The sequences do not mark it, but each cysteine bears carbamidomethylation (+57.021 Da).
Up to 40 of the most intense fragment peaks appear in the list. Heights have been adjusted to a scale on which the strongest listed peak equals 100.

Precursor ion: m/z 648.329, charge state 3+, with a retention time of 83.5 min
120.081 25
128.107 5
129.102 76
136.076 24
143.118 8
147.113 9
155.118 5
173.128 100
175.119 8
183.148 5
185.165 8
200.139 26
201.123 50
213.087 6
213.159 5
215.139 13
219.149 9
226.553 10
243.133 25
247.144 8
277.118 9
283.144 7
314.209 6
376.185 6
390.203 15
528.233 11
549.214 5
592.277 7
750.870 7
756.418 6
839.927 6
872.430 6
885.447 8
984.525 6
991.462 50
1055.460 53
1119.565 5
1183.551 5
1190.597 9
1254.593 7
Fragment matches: y1 +R (175.12) | y8 (1055.46) | y8++ (528.23) | y9 +K (1183.55) | y9++ (592.28) | y10 +A (1254.59) | y12++ +FV (750.87) | b2 +TV (201.12) | b3 +L (314.21) | y8-CH4SO (991.46) | y10-CH4SO (1190.60) | a2 (173.13) | internal VL-CO (185.17) | internal AK (200.14) | internal VL (213.16) | internal LE-CO (215.14) | internal FV-CO (219.15) | internal LE (243.13) | internal FV (247.14) | internal EF (277.12) | internal EFV (376.19) | internal LEF (390.20) | F immonium (120.08)
Leading candidate: TVLEFVAKPFSM[Oxidation]EWSR
Posterior probability: 90%
PTMs: oxidation on M12
Elemental formula: C90H135N21O25S
Theoretical neutral mass: 1941.9659 Da
Intensity explained: 70%
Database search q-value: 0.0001
Source protein: CheY-like receiver domain-containing protein (Ferpe_1330, H9UD14)
Location: 114-129
Organism: Fervidobacterium pennivorans

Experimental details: Material from Fervidobacterium pennivorans DSM 9078 was analysed. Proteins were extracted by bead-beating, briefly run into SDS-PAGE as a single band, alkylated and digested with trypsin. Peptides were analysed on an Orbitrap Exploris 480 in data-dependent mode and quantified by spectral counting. Sample details: strain: DSM 9078; genome: CP003260. Enzyme: trypsin. Measured on Orbitrap Exploris 480.